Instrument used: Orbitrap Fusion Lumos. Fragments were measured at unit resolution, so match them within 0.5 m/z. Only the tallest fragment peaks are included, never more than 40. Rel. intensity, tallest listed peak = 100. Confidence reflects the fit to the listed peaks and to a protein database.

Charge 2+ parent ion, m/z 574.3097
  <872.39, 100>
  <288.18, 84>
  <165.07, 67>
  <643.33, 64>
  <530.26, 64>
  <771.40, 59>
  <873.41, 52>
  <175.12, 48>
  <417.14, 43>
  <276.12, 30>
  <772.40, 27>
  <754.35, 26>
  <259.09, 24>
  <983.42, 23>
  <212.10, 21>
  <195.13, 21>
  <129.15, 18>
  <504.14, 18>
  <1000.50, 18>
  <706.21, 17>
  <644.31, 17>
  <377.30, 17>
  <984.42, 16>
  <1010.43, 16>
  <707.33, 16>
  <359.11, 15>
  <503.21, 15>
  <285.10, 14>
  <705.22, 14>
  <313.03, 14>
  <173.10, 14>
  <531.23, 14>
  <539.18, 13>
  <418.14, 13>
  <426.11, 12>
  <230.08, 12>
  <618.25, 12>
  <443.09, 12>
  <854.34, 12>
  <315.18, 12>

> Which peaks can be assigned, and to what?
175.12 [y1]; 288.18 [y2]; 417.14 [y3]; 530.26 [y4]; 643.33 [y5]; 771.40 [y6]; 872.39 [y7]; 1000.50 [y8]; 276.12 [b2]; 618.25 [b5]; 754.35 [y6-NH3]; 259.09 [b2-NH3]; 359.11 [b3-H2O]; 418.14 [y3 M+1]; 531.23 [y4 M+1]; 644.31 [y5 M+1]; 772.40 [y6 M+1]; 873.41 [y7 M+1]

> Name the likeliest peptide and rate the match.
#1 M[Oxidation]QTQLLELR, 0.99

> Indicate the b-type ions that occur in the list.
b2 and b5.